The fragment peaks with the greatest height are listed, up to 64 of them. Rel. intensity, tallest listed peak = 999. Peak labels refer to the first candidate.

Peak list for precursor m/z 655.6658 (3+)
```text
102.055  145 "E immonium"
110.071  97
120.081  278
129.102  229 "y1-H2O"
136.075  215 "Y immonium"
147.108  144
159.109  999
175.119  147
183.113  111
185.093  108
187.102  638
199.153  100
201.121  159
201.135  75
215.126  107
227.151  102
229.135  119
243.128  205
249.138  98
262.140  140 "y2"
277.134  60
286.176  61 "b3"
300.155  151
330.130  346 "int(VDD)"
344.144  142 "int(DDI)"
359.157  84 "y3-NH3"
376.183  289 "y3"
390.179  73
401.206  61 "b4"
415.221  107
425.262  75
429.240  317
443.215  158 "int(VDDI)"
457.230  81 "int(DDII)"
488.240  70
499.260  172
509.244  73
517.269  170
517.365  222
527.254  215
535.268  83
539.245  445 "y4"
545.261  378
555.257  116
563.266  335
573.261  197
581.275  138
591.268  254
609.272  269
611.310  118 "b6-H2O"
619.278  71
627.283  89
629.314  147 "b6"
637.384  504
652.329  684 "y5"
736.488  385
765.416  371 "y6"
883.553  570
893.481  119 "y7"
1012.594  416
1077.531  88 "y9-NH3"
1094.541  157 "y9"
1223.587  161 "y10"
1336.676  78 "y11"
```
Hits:
1. SVVDDIIESNQILYNDK | confident, 99%
Modifications: none
Formula: C85H137N21O32
Theoretical neutral mass: 1963.9739 Da
Precursor error: +0.9 ppm
Share of listed intensity explained: 32%
Backbone bonds with an ion: 11 of 16
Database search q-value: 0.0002
Observed mass: 1963.976 Da

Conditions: Protease for the digest: trypsin.